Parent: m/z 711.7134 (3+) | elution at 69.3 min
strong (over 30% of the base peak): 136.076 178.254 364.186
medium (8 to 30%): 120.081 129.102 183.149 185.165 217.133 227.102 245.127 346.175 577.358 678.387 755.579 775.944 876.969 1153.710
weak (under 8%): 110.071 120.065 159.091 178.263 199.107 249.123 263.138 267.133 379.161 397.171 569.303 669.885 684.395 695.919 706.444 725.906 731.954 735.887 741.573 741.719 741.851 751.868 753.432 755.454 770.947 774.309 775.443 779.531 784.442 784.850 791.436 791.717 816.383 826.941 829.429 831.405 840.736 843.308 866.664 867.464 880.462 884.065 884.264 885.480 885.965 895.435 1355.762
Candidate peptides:
* SDPRLPYKVLSVPESTPFT	90%
Chemical formula: C98H153N23O30
Intensity explained: 30%
Species: Homo sapiens
Order not fixed by the main ion series: S1-L5, P6-V12, P13-E14, S15-T16
Ion assignments: {"imm(Y)": 136.076, "y3": 364.186, "imm(F)": 120.081, "y3-H2O": 346.175, "b12++": 678.387, "b16-NH3++": 876.969, "y2-H2O": 249.123, "y2": 267.133, "b16++": 885.480, "y1": 120.065, "b12": 1355.762, "int(PRLPYK)": 755.454, "b14++": 791.436, "b5": 569.303}

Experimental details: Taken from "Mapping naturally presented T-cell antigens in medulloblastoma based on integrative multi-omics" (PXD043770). The sample was prepared from Homo sapiens. Recorded for this sample: material: brain tumor tissue; clinical group: medulloblastoma; extract: HLA class II immunoprecipitation (Tü39 and L243). No protease was added before measurement. The fragmentation method was HCD, and the measurements were made on Orbitrap Fusion Lumos.